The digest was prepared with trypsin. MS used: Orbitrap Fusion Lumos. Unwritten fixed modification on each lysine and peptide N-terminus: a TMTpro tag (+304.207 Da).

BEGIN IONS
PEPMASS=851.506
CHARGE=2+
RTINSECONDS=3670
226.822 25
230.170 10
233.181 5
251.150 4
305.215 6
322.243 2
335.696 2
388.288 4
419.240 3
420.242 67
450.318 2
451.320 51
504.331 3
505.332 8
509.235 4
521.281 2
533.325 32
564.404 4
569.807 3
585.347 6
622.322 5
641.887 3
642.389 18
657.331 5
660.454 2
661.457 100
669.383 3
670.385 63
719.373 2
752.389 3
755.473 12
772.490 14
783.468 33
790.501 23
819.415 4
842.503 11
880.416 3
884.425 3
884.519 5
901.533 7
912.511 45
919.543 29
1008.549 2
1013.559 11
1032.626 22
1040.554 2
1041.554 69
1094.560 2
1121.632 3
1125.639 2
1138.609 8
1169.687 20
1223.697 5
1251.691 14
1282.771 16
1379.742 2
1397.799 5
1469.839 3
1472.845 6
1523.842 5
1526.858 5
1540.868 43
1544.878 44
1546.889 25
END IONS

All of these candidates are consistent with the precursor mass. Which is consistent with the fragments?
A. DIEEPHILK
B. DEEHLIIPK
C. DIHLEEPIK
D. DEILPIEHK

Answer C: DIHLEEPIK. Matching b and y ions: 11 for A, 8 for B, 20 for C and 5 for D.

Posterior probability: 99%
Annotated peaks:
251.150	internal-IH
305.215	tag ion
420.242	b1+
451.320	y1+
505.332	a2+
509.235	internal-HLEE
521.281	b6++
533.325	b2+
564.404	y2+
569.807	b7++
585.347	y7++
641.887	y8++
642.389	a3+
661.457	y3+
670.385	b3+
755.473	a4+
772.490	y4-H2O+
783.468	b4+
790.501	y4+
842.503	p-H2O++
884.519	a5+
901.533	y5-H2O+
912.511	b5+
919.543	y5+
1013.559	a6+
1032.626	y6+
1041.554	b6+
1138.609	b7+
1169.687	y7+
1223.697	a8+
1251.691	b8+
1282.771	y8+